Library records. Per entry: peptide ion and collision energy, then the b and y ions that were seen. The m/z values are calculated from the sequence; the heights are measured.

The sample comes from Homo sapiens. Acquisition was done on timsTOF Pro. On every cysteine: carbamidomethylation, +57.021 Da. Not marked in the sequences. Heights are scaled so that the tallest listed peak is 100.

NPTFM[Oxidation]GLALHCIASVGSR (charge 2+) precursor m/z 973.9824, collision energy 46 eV
313.151 100 b3+
319.172 34 y3+
418.241 32 y4+
460.219 43 b4+
505.273 60 y5+
576.310 70 y6+
607.254 61 b5+
689.394 61 y7+
777.360 71 b7+
848.397 59 b8+
849.425 16 y8+
986.484 73 y9+
1099.568 25 y10+
1170.605 85 y11+

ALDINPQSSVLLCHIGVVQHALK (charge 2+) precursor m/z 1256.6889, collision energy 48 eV
300.155 63 b3+
468.293 69 y4+
596.352 65 y5+
624.335 31 b6+
695.420 100 y6+
851.510 80 y8+
1101.653 68 y10+
1261.683 29 y11+

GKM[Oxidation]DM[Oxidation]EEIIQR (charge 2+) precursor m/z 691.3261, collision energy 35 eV
303.178 39 y2+
416.262 51 y3+
448.186 36 b4+
529.346 47 y4+
595.221 100 b5+
658.388 40 y5+
724.264 54 b6+
787.431 31 y6+
934.466 51 y7+
966.391 45 b8+
1049.493 39 y8+
1079.475 56 b9+
1196.529 22 y9+

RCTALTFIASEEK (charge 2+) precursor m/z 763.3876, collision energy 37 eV
276.155 42 y2+
405.198 33 y3+
489.224 13 b4+
492.230 48 y4+
563.267 100 y5+
602.308 36 b5+
676.351 39 y6+
703.356 33 b6+
823.420 21 y7+
850.424 25 b7+
963.508 6 b8+
1034.545 21 b9+
1108.589 14 y10+
1121.577 22 b10+
1209.636 18 y11+
1250.620 24 b11+

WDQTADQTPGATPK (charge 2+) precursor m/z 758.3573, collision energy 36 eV
345.213 39 y3+
416.250 71 y4+
570.325 37 y6+
671.372 100 y7+
717.284 47 b6+
985.495 39 y10+
1086.543 13 y11+
1329.628 31 y13+

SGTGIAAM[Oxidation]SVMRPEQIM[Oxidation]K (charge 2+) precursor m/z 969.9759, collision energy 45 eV
294.148 78 y2+
303.130 25 b4+
407.232 9 y3+
416.214 8 b5+
487.251 56 b6+
535.291 45 y4+
558.288 100 b7+
664.333 60 y5+
705.324 23 b8+
761.386 51 y6+
1048.528 36 y8+
1178.566 21 b12+
1234.628 35 y10+
1452.701 24 y12+
1645.804 8 b16+

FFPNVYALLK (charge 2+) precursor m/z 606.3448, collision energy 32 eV
260.197 20 y2+
295.144 30 b2+
373.281 9 y3+
444.318 15 y4+
607.381 63 y5+
706.450 25 y6+
820.493 45 y7+
917.545 100 y8+

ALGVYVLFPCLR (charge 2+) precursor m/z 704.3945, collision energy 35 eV
242.150 30 b3+
288.203 12 y2+
341.218 20 b4+
504.282 19 b5+
545.286 65 y4+
603.350 22 b6+
692.355 39 y5+
716.434 14 b7+
805.439 100 y6+
863.503 14 b8+
904.507 42 y7+
1067.571 15 y8+
1166.639 11 y9+
1223.661 16 y10+

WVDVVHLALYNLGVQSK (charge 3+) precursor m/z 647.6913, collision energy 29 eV
286.155 57 b2+
362.203 48 y3+
368.692 62 b6++
401.182 68 b3+
425.235 83 b7++
461.272 28 y4+
500.250 35 b4+
517.295 8 b9++
518.293 60 y5+
599.319 29 b5+
631.377 31 y6+
671.878 100 y12++
712.390 48 b12++
721.412 10 y13++
736.378 9 b6+
745.420 25 y7+
828.459 48 y15++
849.462 43 b7+
877.994 27 y16++
908.484 17 y8+
920.499 38 b8+
1021.568 39 y9+
1092.605 32 y10+
1196.646 22 b10+
1205.689 19 y11+
1310.689 19 b11+